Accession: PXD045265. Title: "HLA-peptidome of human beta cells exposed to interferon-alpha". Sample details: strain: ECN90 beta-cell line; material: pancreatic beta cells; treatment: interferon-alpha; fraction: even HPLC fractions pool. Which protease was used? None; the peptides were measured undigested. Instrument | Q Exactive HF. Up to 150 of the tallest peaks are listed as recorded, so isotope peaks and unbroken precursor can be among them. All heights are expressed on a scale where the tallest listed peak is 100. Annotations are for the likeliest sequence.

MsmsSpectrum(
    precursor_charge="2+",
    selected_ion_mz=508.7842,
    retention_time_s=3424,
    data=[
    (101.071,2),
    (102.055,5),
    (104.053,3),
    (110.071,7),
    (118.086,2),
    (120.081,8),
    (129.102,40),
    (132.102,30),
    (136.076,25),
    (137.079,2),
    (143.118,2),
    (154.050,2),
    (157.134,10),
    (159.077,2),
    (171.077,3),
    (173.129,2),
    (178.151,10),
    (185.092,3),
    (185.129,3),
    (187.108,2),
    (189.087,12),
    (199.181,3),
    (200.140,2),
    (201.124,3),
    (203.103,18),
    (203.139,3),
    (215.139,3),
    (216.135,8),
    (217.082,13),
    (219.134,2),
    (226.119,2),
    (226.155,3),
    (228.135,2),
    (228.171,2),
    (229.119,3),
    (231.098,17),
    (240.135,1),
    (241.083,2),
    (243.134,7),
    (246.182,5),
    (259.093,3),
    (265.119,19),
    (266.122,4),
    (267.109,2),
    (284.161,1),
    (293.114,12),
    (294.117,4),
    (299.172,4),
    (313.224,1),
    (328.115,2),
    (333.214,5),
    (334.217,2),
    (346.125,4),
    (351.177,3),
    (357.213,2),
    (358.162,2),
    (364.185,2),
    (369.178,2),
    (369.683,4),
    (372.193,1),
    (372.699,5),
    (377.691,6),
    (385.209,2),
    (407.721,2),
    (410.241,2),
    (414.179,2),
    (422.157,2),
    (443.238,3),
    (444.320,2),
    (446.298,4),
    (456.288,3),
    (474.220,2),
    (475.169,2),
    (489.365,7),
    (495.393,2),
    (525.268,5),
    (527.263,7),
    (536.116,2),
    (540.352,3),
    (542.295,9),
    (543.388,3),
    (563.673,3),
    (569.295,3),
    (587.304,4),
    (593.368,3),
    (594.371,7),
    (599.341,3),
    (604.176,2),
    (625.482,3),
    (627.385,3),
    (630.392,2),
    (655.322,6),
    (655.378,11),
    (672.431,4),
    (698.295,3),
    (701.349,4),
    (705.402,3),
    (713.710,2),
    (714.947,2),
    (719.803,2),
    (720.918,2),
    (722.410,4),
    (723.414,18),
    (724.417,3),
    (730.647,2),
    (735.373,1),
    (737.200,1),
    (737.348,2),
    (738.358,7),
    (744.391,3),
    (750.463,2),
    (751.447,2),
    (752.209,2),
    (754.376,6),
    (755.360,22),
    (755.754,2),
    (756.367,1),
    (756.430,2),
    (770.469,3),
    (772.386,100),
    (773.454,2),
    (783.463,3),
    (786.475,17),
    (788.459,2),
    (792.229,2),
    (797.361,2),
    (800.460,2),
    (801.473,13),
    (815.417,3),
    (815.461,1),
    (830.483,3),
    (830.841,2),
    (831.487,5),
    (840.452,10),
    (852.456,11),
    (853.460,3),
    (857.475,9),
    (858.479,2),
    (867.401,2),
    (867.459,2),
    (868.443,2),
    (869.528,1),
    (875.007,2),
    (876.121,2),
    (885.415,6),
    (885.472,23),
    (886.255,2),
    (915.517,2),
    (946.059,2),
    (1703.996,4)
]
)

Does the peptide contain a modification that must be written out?
None.

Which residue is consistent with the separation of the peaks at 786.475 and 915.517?
For a gap of 129.042, the match is glutamate (E), with residue mass 129.043.

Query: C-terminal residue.
Leucine or isoleucine (L/I)

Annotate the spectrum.
y1 +I: 132.102
y7: 786.475
y8 +E: 915.517
b2 +TE: 231.098
b3 +D: 346.125
b4 +K: 474.220
b5 +I: 587.304
b6 +N: 701.349
b6++: 351.177
b7 +A: 772.386
b8 +L: 885.472
b8++: 443.238
b3-H2O: 328.115
b5-H2O: 569.295
b7-H2O: 754.376
b7-NH3: 755.360
b7-H2O++: 377.691
b8-H2O: 867.459
b8-NH3: 868.443
a2: 203.103
a7: 744.391
a8: 857.475
int INA: 299.172
int DKI: 357.213
imm. E: 102.055
b7-NH3 13C: 756.367
a8 13C: 858.479

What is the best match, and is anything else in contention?
#1 TEDKINALI (0.99)
Looks chimeric with: YEEFLSKV, charge 2, m/z 507.76; its peaks: y1 118.086, y2 246.182, b2 293.114, y3 333.214, b3 422.157, y4 446.298, y5 593.368, y6 722.410